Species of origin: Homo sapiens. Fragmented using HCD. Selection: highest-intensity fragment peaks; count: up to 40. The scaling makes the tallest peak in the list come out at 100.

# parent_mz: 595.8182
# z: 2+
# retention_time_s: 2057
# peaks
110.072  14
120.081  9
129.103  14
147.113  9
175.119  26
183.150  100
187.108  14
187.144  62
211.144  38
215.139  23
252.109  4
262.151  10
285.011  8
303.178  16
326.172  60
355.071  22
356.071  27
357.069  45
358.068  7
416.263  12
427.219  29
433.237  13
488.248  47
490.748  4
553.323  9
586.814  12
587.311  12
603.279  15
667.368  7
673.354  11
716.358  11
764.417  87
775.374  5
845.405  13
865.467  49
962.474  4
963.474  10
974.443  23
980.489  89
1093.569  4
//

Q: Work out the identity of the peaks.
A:
175.119 y(1)
303.178 y(2)
416.263 y(3)
553.323 y(4)
667.368 y(5)
764.417 y(6)
865.467 y(7)
433.237 y(7)++
980.489 y(8)
490.748 y(8)++
1093.569 y(9)
211.144 b(2)
326.172 b(3)
427.219 b(4)
775.374 b(7)
962.474 y(8)-H2O
963.474 y(8)-NH3
183.150 a(2)
586.814 p-H2O++
587.311 p-NH3++
252.109 internal-NH
110.072 Imm-H

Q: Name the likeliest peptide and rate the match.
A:
  PIDTPNHLQR, near certain

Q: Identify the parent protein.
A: E3 ubiquitin-protein ligase HECTD3 (HECTD3, Q5T447), residues 154 to 163.

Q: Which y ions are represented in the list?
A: y1, y2, y3, y4, y5, y6, y7, y8 and y9.